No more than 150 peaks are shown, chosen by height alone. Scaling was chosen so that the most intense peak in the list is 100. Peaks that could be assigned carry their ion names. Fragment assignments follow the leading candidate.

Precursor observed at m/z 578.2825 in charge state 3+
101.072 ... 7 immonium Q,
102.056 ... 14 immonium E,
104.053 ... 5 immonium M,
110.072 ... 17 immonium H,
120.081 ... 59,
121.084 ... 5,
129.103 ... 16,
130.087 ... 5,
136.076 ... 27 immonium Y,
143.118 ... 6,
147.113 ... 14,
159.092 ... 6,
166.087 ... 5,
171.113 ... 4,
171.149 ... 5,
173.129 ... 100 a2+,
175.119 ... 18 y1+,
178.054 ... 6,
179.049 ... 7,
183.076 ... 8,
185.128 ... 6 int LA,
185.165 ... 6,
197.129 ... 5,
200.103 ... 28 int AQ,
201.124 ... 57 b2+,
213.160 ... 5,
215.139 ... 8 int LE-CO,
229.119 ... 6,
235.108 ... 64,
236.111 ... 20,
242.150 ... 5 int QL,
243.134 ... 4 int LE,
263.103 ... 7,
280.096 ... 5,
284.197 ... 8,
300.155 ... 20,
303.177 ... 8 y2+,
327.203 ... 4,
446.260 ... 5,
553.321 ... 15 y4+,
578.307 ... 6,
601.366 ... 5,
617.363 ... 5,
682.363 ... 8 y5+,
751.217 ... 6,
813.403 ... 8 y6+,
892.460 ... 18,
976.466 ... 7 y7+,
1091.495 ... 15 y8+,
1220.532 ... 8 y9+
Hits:
1) SLAQLEDYMEHIQR [0.99]
Theoretical neutral mass: 1731.8250 Da; Backbone bonds with an ion: 9 of 13; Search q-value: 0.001; Neutral mass: 1731.826 Da

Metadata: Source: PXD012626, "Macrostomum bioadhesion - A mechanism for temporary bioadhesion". The sample is from Macrostomum lignano. Recorded for this sample: strain: DV1; material: tail tissue; extract: deglycosylated. Protease used: trypsin. Mass spectrometer Q Exactive, fragmentation HCD.